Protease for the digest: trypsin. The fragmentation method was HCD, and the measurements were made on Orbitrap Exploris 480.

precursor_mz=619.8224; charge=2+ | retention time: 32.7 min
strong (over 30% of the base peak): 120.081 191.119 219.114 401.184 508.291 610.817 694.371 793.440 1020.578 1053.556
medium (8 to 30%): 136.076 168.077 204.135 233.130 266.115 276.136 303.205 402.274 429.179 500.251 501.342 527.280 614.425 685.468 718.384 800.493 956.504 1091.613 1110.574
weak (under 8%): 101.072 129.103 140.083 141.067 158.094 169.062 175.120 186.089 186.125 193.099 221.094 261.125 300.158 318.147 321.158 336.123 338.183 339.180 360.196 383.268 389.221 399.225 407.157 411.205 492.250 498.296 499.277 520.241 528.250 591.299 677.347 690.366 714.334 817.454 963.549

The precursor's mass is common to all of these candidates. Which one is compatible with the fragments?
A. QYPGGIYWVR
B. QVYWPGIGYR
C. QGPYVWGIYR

C

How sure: secure
Explained peaks:
101.072  a1
136.076  immonium Y
158.094  a2
168.077  b2-18
169.062  b2-17
175.120  y1
186.089  b2
233.130  PY-28 internal
261.125  PY internal
266.115  b3-17
318.147  GPY internal
321.158  y2-17
338.183  y2
360.196  PYV internal
429.179  b4-17
508.291  y4
527.280  y8(2+)
528.250  b5-17
610.817  precursor-18(2+)
677.347  y5-17
694.371  y5
714.334  b6-17
793.440  y6
956.504  y7
1053.556  y8
1110.574  y9
Probably mixed in: FAGYDALVVVGK (2+, m/z 619.85): y2 204.135, b2 219.114, b3 276.136, y3 303.205, y4 402.274, y5 501.342, y6 614.425, y7 685.468, y8 800.493, y9 963.549, y10 1020.578, y11 1091.613